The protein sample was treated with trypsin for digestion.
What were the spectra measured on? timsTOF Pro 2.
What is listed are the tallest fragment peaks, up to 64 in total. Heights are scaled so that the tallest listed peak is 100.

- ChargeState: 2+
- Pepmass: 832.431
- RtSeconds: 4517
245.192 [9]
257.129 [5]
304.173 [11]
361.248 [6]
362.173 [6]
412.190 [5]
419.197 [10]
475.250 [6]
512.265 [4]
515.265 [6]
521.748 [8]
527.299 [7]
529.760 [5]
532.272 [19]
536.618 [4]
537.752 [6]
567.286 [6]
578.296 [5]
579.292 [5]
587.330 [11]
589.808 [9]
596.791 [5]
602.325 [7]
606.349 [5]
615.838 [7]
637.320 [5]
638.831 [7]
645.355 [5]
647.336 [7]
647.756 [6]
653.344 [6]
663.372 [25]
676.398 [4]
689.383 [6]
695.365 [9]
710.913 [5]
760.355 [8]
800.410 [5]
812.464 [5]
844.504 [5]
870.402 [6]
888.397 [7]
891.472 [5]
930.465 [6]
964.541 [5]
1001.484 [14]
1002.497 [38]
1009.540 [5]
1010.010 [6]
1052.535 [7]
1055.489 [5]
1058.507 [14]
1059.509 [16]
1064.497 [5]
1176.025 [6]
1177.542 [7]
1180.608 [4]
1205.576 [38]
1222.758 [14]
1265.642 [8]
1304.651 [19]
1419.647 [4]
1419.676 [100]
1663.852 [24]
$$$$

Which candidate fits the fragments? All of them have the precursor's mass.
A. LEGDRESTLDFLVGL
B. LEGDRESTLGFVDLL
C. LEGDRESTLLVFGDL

Option B: LEGDRESTLGFVDLL. Count of matched b and y ions: 4 for A, 10 for B and 4 for C.

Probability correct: 99%
Interpreted peaks:
y(5): 606.349
y(6) +G: 663.372
y(9) +STL: 964.541
b(8): 888.397
b(9) +L: 1001.484
b(10) +G: 1058.507
b(10)²⁺: 529.760
b(11) +F: 1205.576
b(12) +V: 1304.651
b(13) +D: 1419.676
y(6)-H2O: 645.355
b(8)-H2O: 870.402
prec: 1663.852
internal FVD: 362.173
b(10) M+1: 1059.509